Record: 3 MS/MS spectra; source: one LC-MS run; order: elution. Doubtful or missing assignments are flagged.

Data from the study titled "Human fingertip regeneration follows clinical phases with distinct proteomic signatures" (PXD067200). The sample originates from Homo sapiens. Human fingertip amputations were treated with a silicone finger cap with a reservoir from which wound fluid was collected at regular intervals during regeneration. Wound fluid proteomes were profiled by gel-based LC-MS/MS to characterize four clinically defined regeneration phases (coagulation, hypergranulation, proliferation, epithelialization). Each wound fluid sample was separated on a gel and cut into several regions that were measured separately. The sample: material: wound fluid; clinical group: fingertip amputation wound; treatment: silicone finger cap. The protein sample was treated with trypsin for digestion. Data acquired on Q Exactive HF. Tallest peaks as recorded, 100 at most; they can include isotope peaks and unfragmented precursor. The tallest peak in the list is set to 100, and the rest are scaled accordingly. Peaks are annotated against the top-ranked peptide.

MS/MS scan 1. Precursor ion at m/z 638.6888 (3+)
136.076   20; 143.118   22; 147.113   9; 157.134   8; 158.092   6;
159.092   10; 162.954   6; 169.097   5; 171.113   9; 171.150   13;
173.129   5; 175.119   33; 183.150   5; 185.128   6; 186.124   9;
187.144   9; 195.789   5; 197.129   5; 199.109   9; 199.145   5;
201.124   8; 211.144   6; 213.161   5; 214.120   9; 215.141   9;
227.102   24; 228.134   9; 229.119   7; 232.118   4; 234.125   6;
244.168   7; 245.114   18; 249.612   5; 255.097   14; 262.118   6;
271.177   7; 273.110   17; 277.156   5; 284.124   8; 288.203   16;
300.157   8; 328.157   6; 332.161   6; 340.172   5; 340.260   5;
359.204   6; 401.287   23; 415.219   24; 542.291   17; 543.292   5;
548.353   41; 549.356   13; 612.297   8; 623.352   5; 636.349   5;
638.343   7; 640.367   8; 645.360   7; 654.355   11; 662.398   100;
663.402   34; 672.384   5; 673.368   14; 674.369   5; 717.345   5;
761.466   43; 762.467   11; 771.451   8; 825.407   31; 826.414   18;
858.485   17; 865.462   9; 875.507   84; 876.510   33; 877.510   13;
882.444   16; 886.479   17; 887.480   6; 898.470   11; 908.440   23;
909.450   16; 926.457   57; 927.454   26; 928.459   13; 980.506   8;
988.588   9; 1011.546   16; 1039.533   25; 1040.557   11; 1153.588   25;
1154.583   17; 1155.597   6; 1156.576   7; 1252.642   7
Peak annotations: -
Putative peptide: unknown

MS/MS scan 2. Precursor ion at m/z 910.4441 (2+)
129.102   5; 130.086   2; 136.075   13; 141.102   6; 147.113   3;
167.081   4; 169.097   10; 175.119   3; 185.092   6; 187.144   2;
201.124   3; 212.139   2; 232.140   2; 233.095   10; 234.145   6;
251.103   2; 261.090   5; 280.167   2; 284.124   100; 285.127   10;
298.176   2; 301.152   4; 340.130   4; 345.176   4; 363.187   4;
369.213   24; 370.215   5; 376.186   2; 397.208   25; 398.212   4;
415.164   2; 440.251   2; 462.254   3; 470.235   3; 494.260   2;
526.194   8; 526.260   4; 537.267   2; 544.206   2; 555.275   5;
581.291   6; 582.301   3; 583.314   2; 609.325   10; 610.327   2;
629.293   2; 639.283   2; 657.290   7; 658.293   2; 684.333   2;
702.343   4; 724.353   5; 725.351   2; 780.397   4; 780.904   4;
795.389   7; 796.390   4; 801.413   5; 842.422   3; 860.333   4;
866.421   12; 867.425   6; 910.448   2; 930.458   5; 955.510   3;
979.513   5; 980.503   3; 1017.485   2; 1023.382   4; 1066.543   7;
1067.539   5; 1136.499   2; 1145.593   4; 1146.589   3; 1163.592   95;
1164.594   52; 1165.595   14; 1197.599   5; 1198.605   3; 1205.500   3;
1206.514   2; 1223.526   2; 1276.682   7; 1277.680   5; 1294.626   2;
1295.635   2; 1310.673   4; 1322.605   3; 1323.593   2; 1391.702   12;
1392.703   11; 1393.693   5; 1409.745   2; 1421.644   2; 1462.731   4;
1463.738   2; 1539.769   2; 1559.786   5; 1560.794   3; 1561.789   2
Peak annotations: -
Putative peptide: no peptide assigned

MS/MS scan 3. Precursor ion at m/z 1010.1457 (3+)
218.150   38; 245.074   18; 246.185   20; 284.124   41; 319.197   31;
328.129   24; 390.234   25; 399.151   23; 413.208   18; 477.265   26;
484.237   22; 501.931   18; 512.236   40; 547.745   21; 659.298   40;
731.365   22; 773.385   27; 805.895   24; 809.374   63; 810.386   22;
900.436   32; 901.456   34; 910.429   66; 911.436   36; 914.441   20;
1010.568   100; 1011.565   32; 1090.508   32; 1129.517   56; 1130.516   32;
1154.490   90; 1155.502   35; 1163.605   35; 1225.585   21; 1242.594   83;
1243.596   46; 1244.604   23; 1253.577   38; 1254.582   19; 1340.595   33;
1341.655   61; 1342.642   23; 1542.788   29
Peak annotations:
218.150 → y2
319.197 → y3
390.234 → y4
477.265 → y5
809.374 → y8
910.429 → y9
1154.490 → y11
1253.577 → y12
1340.595 → y13
399.151 → b4
512.236 → b5
659.298 → b6
900.436 → b8
1129.517 → b10
1242.594 → b11
1341.655 → b12
1225.585 → b11-17
484.237 → a5
245.074 → int(DE)
284.124 → int(PEG)
911.436 → y9 isotope
1130.516 → b10 isotope
1155.502 → y11 isotope
1243.596 → b11 isotope
1244.604 → b11 2nd isotope
1254.582 → y12 isotope
Putative peptide: DPEGLFLQDNIVAEFSVDETGQM(ox)SATAK
Match confidence: 99%
Modified residues: oxidation on M23
Formula: C130H202N32O49S
Matched intensity: 67%